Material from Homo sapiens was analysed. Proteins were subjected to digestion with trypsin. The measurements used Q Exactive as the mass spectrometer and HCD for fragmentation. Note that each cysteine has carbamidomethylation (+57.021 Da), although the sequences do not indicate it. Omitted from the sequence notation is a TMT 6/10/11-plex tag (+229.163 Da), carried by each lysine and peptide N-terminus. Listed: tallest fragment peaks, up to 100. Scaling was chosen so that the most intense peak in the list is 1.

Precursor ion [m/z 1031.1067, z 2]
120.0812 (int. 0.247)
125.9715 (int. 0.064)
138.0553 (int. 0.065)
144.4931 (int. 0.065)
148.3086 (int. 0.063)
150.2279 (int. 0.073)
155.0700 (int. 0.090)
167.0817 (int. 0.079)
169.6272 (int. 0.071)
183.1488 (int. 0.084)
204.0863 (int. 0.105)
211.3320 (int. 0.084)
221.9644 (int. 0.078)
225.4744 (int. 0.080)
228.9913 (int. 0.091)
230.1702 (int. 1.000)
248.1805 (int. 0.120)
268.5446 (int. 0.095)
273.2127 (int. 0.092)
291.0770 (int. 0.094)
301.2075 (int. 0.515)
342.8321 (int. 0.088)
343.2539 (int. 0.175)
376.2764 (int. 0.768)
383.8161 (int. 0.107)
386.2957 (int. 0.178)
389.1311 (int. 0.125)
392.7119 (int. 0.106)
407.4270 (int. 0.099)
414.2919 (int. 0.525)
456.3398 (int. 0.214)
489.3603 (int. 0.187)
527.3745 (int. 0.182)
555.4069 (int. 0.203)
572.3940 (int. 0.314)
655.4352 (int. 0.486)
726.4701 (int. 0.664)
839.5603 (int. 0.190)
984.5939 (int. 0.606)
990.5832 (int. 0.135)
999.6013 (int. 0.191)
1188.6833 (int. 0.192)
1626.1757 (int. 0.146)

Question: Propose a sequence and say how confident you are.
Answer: ALLQAILQTEDM(ox)LK
Probability correct: 99%

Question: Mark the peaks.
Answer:
- tag ion, 230.1702
- a1, 273.2127
- b1, 301.2075
- y1, 376.2764
- a2, 386.2957
- b2, 414.2919
- y2, 489.3603
- b3, 527.3745
- y3-64, 572.3940
- b4, 655.4352
- b5, 726.4701
- b6, 839.5603

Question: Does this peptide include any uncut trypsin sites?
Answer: No site was missed.

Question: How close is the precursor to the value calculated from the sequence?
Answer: Using the theoretical m/z of 1031.1051, one obtains an error of +1.5 ppm.

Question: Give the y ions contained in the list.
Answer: y1 and y2.